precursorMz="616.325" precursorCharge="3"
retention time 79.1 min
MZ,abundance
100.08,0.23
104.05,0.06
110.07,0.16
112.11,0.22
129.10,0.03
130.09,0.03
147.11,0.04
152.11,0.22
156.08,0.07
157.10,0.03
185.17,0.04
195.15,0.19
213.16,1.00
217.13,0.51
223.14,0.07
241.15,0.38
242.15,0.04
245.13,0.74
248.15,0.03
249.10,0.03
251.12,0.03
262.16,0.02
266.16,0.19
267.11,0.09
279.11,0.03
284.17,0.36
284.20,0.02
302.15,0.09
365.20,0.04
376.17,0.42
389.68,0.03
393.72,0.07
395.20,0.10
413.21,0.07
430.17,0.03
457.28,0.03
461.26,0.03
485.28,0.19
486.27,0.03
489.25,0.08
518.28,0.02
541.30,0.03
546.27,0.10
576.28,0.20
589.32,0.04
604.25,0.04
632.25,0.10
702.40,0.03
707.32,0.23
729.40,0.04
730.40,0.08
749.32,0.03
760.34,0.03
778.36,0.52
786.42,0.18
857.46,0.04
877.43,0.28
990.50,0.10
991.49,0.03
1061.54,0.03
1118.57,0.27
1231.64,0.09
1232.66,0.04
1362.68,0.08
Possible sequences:
* (+26)-LTPFMLGALVAMYEHK | 90%
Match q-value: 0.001 | Neutral mass: 1845.953 Da | Order not shown by the fragments: L1-T2, P3-F4
Annotated peaks: 213.16: a2 | 245.13: int(PF) | 778.36: y6 | 217.13: int(PF-CO) | 376.17: int(PFM) | 241.15: b2 | 284.17: y2 | 877.43: y7 | 1118.57: y10 | 707.32: y5 | 112.11: a1 | 576.28: y4 | 266.16: y2-H2O | 485.28: b4 | 786.42: b7 | 110.07: immonium H | 990.50: y8 | 546.27: int(PFMLG) | 395.20: y3-H2O | 1231.64: y11 | 267.11: int(EH) | 302.15: int(MLG) | 489.25: int(PFML) | 1362.68: y12 | 223.14: b2-H2O | 413.21: y3 | 104.05: immonium M | 729.40: b6 | 242.15: int(LGA) | 147.11: y1 | 857.46: b8 | 251.12: int(FM-CO) | 1061.54: y9 | 430.17: int(YEH) | 129.10: y1-H2O | 389.68: y6^2+ | 130.09: y1-NH3 | 457.28: a4 | 249.10: int(EH-H2O) | 760.34: y6-H2O | 279.11: int(FM)

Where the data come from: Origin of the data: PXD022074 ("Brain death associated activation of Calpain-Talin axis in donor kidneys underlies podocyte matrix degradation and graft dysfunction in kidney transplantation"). This sample is of Homo sapiens origin. Recorded for this sample: run type: fraction series; material: kidney cortex biopsy, pooled; fraction: gel slice 12. The digestion used trypsin. Instrument = Q Exactive HF.